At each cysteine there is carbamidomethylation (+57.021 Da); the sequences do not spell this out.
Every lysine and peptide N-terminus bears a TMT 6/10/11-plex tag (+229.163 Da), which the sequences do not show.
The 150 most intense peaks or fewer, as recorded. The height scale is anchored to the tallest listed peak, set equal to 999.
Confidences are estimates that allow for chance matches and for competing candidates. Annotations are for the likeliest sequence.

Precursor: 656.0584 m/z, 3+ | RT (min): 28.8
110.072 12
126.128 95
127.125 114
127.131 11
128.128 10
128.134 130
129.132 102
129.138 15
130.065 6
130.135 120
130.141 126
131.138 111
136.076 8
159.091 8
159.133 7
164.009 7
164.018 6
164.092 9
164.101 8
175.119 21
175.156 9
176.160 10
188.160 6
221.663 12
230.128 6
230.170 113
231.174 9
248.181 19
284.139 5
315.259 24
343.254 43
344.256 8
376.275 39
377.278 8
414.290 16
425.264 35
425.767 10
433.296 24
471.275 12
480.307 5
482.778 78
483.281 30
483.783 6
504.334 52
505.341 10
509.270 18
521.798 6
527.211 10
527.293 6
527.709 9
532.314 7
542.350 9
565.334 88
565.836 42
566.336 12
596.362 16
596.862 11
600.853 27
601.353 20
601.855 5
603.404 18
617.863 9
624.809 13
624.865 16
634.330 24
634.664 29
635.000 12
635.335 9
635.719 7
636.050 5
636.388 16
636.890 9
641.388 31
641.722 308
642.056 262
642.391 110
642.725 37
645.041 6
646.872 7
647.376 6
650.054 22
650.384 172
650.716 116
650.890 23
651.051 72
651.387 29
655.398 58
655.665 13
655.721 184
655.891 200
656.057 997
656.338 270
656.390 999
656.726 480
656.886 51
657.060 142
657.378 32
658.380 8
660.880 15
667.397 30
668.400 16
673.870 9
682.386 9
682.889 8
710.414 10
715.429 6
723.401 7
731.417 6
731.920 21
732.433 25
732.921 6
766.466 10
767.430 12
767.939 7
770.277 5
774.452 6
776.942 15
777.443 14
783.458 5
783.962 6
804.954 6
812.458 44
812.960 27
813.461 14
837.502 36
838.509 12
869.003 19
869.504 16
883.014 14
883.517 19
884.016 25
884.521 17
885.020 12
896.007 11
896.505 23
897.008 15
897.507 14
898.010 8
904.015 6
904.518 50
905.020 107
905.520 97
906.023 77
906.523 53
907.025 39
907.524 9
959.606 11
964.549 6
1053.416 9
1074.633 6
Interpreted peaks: 376.275: y_1+ | 433.296: y_2+ | 504.334: y_3+ | 667.397: y_4+ | 766.466: y_5+ | 837.502: y_6+ | 776.942: y_11++ | 812.458: y_12++ | 343.254: b_1+ | 414.290: b_2+ | 542.350: b_4+ | 565.334: b_7++ | 600.853: b_8++ | 650.384: b_9++ | 731.920: b_10++ | 767.430: b_11++ | 723.401: b_10-NH3++ | 315.259: a_1+ | 650.054: p-H2O+++ | 656.057: p+++ | 601.353: int GADK | 136.076: imm(Y) | 230.170: intact tag | 126.128: reporter ion | 127.125: reporter ion | 127.131: reporter ion | 128.128: reporter ion | 128.134: reporter ion | 129.132: reporter ion | 129.138: reporter ion | 130.135: reporter ion | 130.141: reporter ion | 131.138: reporter ion | 231.174: intact tag M+1 | 344.256: b_1+ M+1 | 377.278: y_1+ M+1 | 505.341: y_3+ M+1 | 565.836: b_7++ M+1 | 566.336: b_7++ M+2 | 650.890: b_9++ M+1 | 651.387: b_9++ M+2 | 656.390: p+++ M+1 | 656.726: p+++ M+2 | 657.060: p+++ M+3 | 668.400: y_4+ M+1 | 767.939: b_11++ M+1 | 777.443: y_11++ M+1 | 812.960: y_12++ M+1 | 813.461: y_12++ M+2 | 838.509: y_6+ M+1
Proposed peptide: IAGADKDAVYAGK [very high]
Modifications: only the fixed ones
Elemental formula: C80[13C]12H151N18[15N]3O25
Calculated mass: 1965.1504 Da
Explained intensity: 59%
Backbone bonds with an ion: 9 of 12
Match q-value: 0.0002
Taxon: Oceanidesulfovibrio marinus
Observed mass: 1965.153 Da

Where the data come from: organism=Oceanidesulfovibrio marinus. Experimental condition: run type: fraction series; strain: CS1; material: cells. Protein digestion was performed with trypsin. Acquisition details: instrument Q Exactive Plus, fragmentation HCD.